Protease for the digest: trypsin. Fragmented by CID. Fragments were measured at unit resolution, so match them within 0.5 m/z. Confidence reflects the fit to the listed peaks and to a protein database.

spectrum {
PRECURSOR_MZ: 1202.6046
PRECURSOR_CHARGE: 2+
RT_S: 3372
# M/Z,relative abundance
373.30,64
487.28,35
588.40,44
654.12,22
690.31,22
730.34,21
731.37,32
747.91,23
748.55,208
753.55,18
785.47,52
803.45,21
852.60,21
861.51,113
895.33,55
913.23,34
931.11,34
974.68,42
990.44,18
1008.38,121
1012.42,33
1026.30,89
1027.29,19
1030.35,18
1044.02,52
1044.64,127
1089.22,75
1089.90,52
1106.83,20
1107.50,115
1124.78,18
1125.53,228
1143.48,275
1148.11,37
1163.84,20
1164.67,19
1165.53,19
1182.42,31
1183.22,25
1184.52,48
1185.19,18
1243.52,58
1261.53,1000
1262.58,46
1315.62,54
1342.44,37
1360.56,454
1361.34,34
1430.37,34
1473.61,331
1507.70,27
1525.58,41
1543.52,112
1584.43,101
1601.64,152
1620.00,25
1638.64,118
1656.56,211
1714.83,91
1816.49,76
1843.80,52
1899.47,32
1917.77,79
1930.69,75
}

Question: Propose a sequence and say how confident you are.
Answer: TTASLSELQIVGDDLLC[+57.0215]TNPEK
Assignment confidence: 99%

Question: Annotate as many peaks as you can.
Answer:
  373.30 y3
  487.28 y4
  588.40 y5
  690.31 b7
  730.34 y6-H2O
  748.55 y6
  785.47 b8-H2O
  803.45 b8
  861.51 y7
  1026.30 b10-H2O
  1044.64 b10
  1089.22 y9
  1125.53 b11-H2O
  1143.48 b11
  1182.42 b12-H2O
  1183.22 b12-H2O iso1
  1243.52 y11-H2O
  1261.53 y11
  1262.58 y11 iso1
  1315.62 b13
  1342.44 y12-H2O
  1360.56 y12
  1473.61 y13
  1525.58 b15-H2O
  1543.52 b15
  1601.64 y14
  1638.64 b16-H2O
  1656.56 b16
  1714.83 y15
  1843.80 y16
  1917.77 b18
  1930.69 y17

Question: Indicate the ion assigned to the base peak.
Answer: That's y11 at m/z 1261.53, in other words the last 11 residues (GDDLLCTNPEK), charge 1+.

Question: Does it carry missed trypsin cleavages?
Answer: Zero.